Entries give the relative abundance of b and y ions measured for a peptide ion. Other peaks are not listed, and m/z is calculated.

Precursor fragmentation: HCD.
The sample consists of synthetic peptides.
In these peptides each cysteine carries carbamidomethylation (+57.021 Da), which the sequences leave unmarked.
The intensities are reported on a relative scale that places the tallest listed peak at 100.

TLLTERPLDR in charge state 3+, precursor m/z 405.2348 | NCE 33
175.119	14	y1
215.139	9	b2
290.146	2	y2
328.696	5	y5^2
393.217	3	y6^2
403.230	1	y3
443.741	21	y7^2
500.283	100	y4
556.825	14	y9^2

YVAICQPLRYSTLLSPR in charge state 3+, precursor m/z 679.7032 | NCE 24
175.119	1	y1
263.139	18	b2
272.172	1	y2
334.176	9	b3
359.204	2	y3
447.260	2	b4
472.288	3	y4
546.812	1	y9^2
551.297	1	b9^2
585.372	1	y5
607.291	1	b5
632.829	1	b10^2
651.880	7	y11^2
676.345	1	b11^2
686.420	2	y6
715.909	6	y12^2
726.869	1	b12^2
735.349	1	b6
773.452	1	y7
783.411	1	b13^2
795.925	29	y13^2
839.953	1	b14^2
852.467	18	y14^2
883.469	1	b15^2
887.985	100	y15^2
936.515	1	y8
937.519	5	y16^2
945.486	1	b8

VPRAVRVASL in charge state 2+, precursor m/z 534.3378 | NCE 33
132.102	100	y1
219.134	46	y2
340.222	47	b6^2
353.230	21	b3
425.275	28	b8^2
436.277	28	y8^2
468.791	65	b9^2
484.804	75	y9^2
715.446	94	y7

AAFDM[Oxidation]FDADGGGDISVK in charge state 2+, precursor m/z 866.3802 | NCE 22
147.113	23	y1
246.181	12	y2
290.150	6	b3
333.213	47	y3
405.177	6	b4
446.297	16	y4
552.212	28	b5
561.324	4	y5
618.346	4	y6
664.295	17	y13^2
675.367	15	y7
699.281	23	b6
721.809	24	y14^2
732.389	45	y8
795.343	100	y15^2
814.308	20	b7
830.862	6	y16^2
847.416	50	y9
885.345	15	b8
918.453	36	y10
1000.372	30	b9
1033.480	67	y11
1180.548	56	y12
1286.463	7	b13
1327.583	18	y13
1399.547	17	b14
1442.610	16	y14
1585.647	6	b16

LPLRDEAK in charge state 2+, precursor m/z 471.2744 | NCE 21
147.113	23	y1
211.144	5	b2
218.150	100	y2
324.228	1	b3
347.193	20	y3
366.206	3	y6^2
398.222	3	b7^2
414.732	78	y7^2
480.329	1	b4
595.356	27	b5
618.321	2	y5
724.399	78	b6
731.405	7	y6
795.436	24	b7
828.457	10	y7

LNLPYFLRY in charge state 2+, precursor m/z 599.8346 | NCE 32
182.081	1	y1
228.134	89	b2
338.182	3	y2
341.218	6	b3
381.203	1	y5^2
429.729	21	y6^2
438.271	1	b4
451.266	3	y3
486.271	4	y7^2
598.335	11	y4
601.334	1	b5
748.403	1	b6
761.398	17	y5
858.451	100	y6
971.535	13	y7
1085.578	4	y8

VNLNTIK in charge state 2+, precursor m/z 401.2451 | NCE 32
147.113	40	y1
214.119	37	b2
260.197	27	y2
327.203	1	b3
361.245	32	y3
441.246	7	b4
475.287	38	y4
588.372	64	y5
702.414	100	y6

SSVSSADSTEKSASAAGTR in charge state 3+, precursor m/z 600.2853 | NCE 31
175.071	12	b2
175.119	1	y1
274.140	4	b3
333.188	3	y3
361.172	2	b4
404.225	4	y4
424.733	2	y9^2
475.262	2	y5
562.294	6	y6
583.294	9	y12^2
633.331	3	y7
640.807	8	y13^2
676.326	16	y14^2
719.842	33	y15^2
763.358	100	y16^2
812.892	31	y17^2
848.458	4	y9
856.408	2	y18^2
977.501	2	y10

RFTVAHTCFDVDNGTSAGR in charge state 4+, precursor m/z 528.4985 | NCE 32
175.119	12	y1
232.140	9	y2
246.132	3	y5^2
303.178	28	y3
304.177	3	b2
356.698	7	b6^2
390.210	52	y4
407.222	7	b7^2
487.237	20	b8^2
491.257	18	y5
540.912	4	b14^3
548.279	18	y6
560.771	10	b9^2
575.330	16	b5
618.285	100	b10^2
627.285	6	b17^3
662.322	6	y7
667.819	15	b11^2
712.389	14	b6
725.333	31	b12^2
810.865	5	b14^2
813.437	5	b7

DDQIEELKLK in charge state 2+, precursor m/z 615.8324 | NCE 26
147.113	27	y1
231.061	30	b2
260.197	28	y2
359.120	100	b3
380.234	2	y6^2
388.292	21	y3
436.776	2	y7^2
472.204	22	b4
500.806	42	y8^2
501.376	17	y4
558.319	37	y9^2
601.246	9	b5
630.419	31	y5
730.289	11	b6
759.461	99	y6
843.373	7	b7
872.545	61	y7
971.468	2	b8
1000.604	6	y8
1084.552	10	b9

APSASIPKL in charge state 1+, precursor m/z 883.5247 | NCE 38
169.097	34	b2
256.129	100	b3
260.197	62	y2
327.166	26	b4
357.250	90	y3
414.198	33	b5